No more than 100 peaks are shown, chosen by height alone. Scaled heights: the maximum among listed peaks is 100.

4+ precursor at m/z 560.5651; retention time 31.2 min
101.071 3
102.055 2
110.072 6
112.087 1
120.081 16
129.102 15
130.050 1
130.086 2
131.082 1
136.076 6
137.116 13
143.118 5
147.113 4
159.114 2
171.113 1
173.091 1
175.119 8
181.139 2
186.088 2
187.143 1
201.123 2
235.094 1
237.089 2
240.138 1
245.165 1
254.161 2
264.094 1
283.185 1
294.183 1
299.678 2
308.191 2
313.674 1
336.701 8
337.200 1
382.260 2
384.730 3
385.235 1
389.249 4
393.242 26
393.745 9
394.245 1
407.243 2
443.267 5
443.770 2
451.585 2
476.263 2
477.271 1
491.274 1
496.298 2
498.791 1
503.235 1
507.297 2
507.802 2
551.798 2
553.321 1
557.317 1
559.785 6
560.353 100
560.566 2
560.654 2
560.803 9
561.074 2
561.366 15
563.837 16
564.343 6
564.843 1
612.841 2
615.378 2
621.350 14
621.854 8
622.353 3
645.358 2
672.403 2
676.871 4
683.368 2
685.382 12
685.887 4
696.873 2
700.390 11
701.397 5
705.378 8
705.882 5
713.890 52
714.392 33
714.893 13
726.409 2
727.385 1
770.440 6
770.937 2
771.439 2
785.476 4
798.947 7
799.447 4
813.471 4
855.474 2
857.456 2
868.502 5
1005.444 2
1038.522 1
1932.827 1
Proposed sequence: RPKNFGIGQDIQPKRDLTR
Estimated confidence: 99%
Modified residues: none
Share of listed intensity explained: 51%
Taxon: Homo sapiens
Precursor neutral mass: 2238.231 Da
Residues whose order the peaks leave open: R1-P2, P13-D16, L17-T18
Assigned peaks: 175.119 -> y1 | 389.249 -> y3 | 443.267 -> y7(2+) | 507.297 -> y8(2+) | 563.837 -> y9(2+) | 621.350 -> y10(2+) | 685.382 -> y11(2+) | 713.890 -> y12(2+) | 476.263 -> y12(3+) | 770.440 -> y13(2+) | 798.947 -> y14(2+) | 254.161 -> b2 | 382.260 -> b3 | 496.298 -> b4 | 700.390 -> b6 | 813.471 -> b7 | 407.243 -> b7(2+) | 612.841 -> y10-NH3(2+) | 676.871 -> y11-NH3(2+) | 705.378 -> y12-NH3(2+) | 240.138 -> b4-NH3(2+) | 313.674 -> b5-NH3(2+) | 683.368 -> b6-NH3 | 491.274 -> b9-NH3(2+) | 785.476 -> a7 | 560.566 -> parent(4+) | 143.118 -> internal GI-CO | 171.113 -> internal GI | 186.088 -> internal GQ | 101.071 -> Q immonium | 112.087 -> R-NH3 immonium | 120.081 -> F immonium | 443.770 -> y7(2+) iso1 | 507.802 -> y8(2+) iso1 | 564.343 -> y9(2+) iso1 | 564.843 -> y9(2+) iso2 | 621.854 -> y10(2+) iso1 | 622.353 -> y10(2+) iso2 | 685.887 -> y11(2+) iso1 | 701.397 -> b6 iso1 | 705.882 -> y12-NH3(2+) iso1 | 714.392 -> y12(2+) iso1 | 714.893 -> y12(2+) iso2 | 770.937 -> y13(2+) iso1 | 771.439 -> y13(2+) iso2 | 799.447 -> y14(2+) iso1

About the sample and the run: Taxonomy: Homo sapiens. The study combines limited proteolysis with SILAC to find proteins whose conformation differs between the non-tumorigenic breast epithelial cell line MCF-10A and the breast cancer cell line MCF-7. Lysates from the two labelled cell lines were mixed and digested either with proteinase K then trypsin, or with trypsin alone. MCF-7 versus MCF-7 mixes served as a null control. Recorded for this sample: material: cell lysate; method: SILAC, Q Exactive; silac pair: MCF-10A vs MCF-7. Digestion of the proteins employed trypsin. Fragmentation was done with HCD.